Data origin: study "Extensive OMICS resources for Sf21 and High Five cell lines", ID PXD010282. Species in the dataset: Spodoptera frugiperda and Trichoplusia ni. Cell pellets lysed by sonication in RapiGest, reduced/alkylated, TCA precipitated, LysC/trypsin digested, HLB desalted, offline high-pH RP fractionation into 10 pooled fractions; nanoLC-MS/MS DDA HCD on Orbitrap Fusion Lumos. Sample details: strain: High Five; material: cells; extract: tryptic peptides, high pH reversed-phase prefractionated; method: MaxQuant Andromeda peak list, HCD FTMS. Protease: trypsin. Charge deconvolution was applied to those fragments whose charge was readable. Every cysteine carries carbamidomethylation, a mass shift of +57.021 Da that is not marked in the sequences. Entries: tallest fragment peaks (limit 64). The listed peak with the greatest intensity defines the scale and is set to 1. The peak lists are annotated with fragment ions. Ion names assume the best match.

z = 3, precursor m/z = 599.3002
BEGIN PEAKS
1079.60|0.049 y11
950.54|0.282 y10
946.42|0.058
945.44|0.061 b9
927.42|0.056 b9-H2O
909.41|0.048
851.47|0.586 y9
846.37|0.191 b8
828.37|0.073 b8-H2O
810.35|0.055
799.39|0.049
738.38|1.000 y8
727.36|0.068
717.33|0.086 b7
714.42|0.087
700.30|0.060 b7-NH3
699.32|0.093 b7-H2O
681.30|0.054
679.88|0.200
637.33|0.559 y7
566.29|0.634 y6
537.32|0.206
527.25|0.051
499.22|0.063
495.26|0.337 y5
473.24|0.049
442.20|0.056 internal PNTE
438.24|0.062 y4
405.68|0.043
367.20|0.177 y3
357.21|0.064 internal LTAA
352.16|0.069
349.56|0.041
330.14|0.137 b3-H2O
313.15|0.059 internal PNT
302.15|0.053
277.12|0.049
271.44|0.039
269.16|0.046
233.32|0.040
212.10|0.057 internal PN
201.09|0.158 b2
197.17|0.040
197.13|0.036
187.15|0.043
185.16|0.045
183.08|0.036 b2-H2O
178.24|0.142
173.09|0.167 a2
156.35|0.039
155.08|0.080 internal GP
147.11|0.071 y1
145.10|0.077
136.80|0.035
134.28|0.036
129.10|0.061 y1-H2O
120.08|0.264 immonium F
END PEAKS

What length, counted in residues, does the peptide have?
The peptide is 18 residues long.

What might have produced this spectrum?
EAFGPNTEVLTAAGAGYK
Confidence: almost certain

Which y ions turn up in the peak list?
y1, y3, y4, y5, y6, y7, y8, y9, y10 and y11.

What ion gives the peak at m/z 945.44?
The ion observed at m/z 945.44 is b9. It represents the first 9 residues (EAFGPNTEV), charge 1+.